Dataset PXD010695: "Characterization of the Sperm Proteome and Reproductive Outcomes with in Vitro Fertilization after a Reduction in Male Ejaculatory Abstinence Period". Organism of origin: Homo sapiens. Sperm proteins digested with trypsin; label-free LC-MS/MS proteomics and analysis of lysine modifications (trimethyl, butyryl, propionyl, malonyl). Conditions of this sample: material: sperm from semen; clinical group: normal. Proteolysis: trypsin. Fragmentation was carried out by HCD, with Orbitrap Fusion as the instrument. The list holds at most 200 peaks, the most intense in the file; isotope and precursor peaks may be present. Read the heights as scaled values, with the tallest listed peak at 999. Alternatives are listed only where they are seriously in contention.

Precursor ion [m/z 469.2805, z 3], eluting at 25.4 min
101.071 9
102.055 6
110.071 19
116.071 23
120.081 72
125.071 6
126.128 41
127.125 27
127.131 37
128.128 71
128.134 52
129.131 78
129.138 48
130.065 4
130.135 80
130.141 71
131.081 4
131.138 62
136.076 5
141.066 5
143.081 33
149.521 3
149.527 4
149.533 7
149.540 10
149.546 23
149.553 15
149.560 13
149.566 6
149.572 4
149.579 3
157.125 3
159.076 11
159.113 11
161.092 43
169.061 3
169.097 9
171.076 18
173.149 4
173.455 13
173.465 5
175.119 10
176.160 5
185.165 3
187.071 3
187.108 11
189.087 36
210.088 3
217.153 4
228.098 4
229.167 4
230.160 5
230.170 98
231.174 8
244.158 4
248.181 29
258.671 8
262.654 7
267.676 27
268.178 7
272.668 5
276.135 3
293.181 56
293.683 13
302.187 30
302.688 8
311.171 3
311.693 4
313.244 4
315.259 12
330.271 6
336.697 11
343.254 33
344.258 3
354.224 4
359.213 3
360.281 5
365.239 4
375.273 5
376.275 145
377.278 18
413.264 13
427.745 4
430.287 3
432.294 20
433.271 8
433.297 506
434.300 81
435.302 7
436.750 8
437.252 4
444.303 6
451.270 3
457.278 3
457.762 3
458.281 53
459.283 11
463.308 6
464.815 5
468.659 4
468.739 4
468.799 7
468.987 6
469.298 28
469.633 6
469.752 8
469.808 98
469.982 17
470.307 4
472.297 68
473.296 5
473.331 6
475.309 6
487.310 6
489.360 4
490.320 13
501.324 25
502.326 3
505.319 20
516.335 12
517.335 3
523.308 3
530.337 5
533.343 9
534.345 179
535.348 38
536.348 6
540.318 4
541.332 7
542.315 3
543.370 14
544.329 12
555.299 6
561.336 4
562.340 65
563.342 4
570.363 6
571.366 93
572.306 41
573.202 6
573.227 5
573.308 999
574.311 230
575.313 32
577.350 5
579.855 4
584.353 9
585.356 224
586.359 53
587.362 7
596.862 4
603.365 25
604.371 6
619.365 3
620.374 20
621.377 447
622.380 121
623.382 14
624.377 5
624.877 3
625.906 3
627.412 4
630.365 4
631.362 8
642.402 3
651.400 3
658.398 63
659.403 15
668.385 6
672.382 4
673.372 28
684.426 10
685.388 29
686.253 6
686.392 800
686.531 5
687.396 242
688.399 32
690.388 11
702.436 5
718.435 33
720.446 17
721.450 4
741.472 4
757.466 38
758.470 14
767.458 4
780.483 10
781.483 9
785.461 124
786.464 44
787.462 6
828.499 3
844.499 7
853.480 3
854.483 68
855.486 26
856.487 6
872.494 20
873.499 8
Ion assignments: 376.275 y1 +K(tmt) | 433.297 y2 +G | 217.153 y2^2 | 534.345 y3 +T | 267.676 y3^2 | 621.377 y4 +S | 720.446 y5 +V | 343.254 b1 +(tmt)-L | 458.281 b2 +D | 573.308 b3 +D | 686.392 b4 +L | 785.461 b5 +V | 872.494 b6 +S | 516.335 y3-H2O | 258.671 y3-H2O^2 | 603.365 y4-H2O | 302.187 y4-H2O^2 | 702.436 y5-H2O | 555.299 b3-H2O | 668.385 b4-H2O | 854.483 b6-H2O | 315.259 a1 | 430.287 a2 | 658.398 a4 | 757.466 a5 | 844.499 a6 | 131.081 internal TG-CO | 141.066 internal TG-H2O | 159.076 internal TG | 159.113 internal VS-CO | 161.092 internal ST-CO | 169.097 internal VS-H2O | 171.076 internal ST-H2O | 187.108 internal VS | 189.087 internal ST | 230.170 tag ion | 126.128 tag reporter | 127.125 tag reporter | 127.131 tag reporter | 128.128 tag reporter | 128.134 tag reporter | 129.131 tag reporter | 129.138 tag reporter | 130.135 tag reporter | 130.141 tag reporter | 131.138 tag reporter | 231.174 tag ion 13C | 268.178 y3^2 13C | 302.688 y4-H2O^2 13C | 344.258 b1 13C | 377.278 y1 13C | 434.300 y2 13C | 435.302 y2 13C2 | 459.283 b2 13C | 517.335 y3-H2O 13C | 535.348 y3 13C | 536.348 y3 13C2 | 574.311 b3 13C | 575.313 b3 13C2 | 604.371 y4-H2O 13C | 622.380 y4 13C | 623.382 y4 13C2 | 659.403 a4 13C | 687.396 b4 13C | 688.399 b4 13C2 | 721.450 y5 13C | 758.470 a5 13C | 786.464 b5 13C | 787.462 b5 13C2 | 855.486 b6-H2O 13C | 856.487 b6-H2O 13C2 | 873.499 b6 13C
Top candidate: (tmt)-LDDLVSTGK(tmt)
Certainty: confident
Theoretical neutral mass: 1404.8230 Da
Precursor mass error: -2.4 ppm
Backbone bonds with an ion: 8 of 8
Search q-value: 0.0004
Protein match: ATP-dependent RNA helicase DDX1 (DDX1, Q92499)
Measured neutral mass: 1404.820 Da